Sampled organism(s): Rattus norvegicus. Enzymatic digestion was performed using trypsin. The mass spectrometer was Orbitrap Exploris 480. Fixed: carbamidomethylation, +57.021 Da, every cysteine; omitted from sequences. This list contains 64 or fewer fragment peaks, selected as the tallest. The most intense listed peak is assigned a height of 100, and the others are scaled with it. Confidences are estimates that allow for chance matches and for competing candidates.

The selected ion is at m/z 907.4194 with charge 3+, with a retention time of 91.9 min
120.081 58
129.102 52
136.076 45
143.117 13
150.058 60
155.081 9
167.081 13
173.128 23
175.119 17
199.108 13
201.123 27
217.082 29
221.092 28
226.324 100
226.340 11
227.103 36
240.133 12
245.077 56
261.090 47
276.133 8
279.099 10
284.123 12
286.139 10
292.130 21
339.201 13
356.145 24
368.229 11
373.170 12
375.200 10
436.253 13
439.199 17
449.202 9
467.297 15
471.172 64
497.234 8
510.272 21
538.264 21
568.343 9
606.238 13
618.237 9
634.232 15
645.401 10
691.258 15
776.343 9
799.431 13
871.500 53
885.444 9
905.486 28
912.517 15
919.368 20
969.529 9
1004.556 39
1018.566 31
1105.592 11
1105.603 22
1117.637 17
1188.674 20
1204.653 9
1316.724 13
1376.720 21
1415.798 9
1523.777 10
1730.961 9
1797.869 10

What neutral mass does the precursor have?
2719.236 Da, obtained as 3 × (m/z − 1.00728).

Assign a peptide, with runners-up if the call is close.
1. YGAFVKPAAVTVGDFPEEDYGLDEM [99%]

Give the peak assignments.
y1 +M: 150.058
y2 +E: 279.099
b2 +YG: 221.092
b3 +A: 292.130
b4 +F: 439.199
b5 +V: 538.264
b9: 905.486
b10 +V: 1004.556
b11 +T: 1105.603
b14 +VGD: 1376.720
b15 +F: 1523.777
y2-H2O: 261.090
a5: 510.272
int. PAA: 240.133
int. GAF: 276.133
int. GLD: 286.139
int. PAAV: 339.201
int. PEE: 356.145
int. KPAA: 368.229
int. TVGD: 373.170
int. GAFV: 375.200
int. DYGL: 449.202
int. PEED: 471.172
int. PEEDY: 634.232
int. PEEDYG: 691.258
F immonium: 120.081
Y immonium: 136.076
Probable co-eluting peptide: IKQDSNLIGPEGGVLSSTVVSQVQAVFPEGALTKR, 4+, precursor 907.00. Ions: y1 175.119, y6 645.401, b7 799.431, y8 871.500, b8 912.517, y9 1018.566, y10 1117.637, y11 1188.674, y12 1316.724, y13 1415.798